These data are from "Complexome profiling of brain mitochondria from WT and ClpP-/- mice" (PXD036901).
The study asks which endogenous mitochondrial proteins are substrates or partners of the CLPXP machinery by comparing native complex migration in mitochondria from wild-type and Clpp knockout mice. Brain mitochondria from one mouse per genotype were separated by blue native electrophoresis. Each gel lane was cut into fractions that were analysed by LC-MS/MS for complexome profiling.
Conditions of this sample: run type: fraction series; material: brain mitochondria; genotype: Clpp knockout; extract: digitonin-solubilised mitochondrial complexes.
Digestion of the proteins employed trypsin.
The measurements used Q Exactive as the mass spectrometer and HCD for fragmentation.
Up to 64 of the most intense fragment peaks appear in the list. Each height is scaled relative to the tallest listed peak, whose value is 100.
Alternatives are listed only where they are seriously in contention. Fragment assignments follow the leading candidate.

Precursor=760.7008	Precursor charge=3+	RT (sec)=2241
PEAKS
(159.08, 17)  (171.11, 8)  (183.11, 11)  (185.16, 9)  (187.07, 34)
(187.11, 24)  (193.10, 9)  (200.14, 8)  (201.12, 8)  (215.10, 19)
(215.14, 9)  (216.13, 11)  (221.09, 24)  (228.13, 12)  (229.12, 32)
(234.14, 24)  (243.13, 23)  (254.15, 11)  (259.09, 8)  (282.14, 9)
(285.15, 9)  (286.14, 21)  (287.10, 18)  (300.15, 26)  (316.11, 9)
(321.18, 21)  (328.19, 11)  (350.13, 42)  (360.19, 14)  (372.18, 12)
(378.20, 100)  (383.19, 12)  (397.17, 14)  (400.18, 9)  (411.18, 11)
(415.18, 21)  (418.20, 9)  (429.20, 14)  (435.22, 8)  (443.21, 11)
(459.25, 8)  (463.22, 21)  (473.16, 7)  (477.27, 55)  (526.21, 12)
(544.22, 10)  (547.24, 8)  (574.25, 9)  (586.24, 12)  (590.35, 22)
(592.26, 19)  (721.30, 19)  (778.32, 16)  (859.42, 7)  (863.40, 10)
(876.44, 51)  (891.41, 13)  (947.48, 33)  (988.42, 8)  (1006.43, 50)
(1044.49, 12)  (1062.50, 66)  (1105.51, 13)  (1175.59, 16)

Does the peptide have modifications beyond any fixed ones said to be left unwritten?
Nope.

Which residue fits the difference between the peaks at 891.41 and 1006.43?
Observed 115.02, residue mass 115.03, matched to aspartate (D).

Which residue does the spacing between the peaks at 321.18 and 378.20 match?
The interval measures 57.02 and matches glycine (G), residue mass 57.02.

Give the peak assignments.
  234.14 y2 +SK
  321.18 y3 +S
  378.20 y4 +G
  477.27 y5 +V
  590.35 y6 +L
  876.44 y9 +DGN
  947.48 y10 +A
  1062.50 y11 +D
  1175.59 y12 +L
  221.09 b2 +YG
  350.13 b3 +E
  463.22 b4 +L
  592.26 b5 +E
  721.30 b6 +E
  778.32 b7 +G
  891.41 b8 +I
  1006.43 b9 +D
  1105.51 b10 +V
  216.13 y2-H2O
  360.19 y4-H2O
  459.25 y5-H2O
  859.42 y9-NH3
  1044.49 y11-H2O
  574.25 b5-H2O
  988.42 b9-H2O
  193.10 a2
  435.22 a4
  159.08 internal GE-CO
  171.11 internal GI
  187.07 internal GE
  187.11 internal DV-CO
  200.14 internal NL-CO
  201.12 internal ID-CO
  215.10 internal DV
  215.14 internal EL-CO
  228.13 internal NL
  229.12 internal ID
  243.13 internal EL
  259.09 internal EE
  282.14 internal GEL-H2O
  285.15 internal GNL
  286.14 internal GID
  287.10 internal DGN
  300.15 internal GEL
  316.11 internal EEG
  328.19 internal IDV
  372.18 internal ELE
  400.18 internal DGNL
  415.18 internal EGID
  429.20 internal GELE
  443.21 internal DVLD

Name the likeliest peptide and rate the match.
YGELEEGIDVLDADGNLVGSSK [0.99]

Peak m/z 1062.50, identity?
The peak at m/z 1062.50 is the ion y11, which here means the last 11 residues (DADGNLVGSSK), charge 1+.

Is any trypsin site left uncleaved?
Missed sites: 0.

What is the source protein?
Sideroflexin-5 (Sfxn5, Q925N0), residues 223 to 244.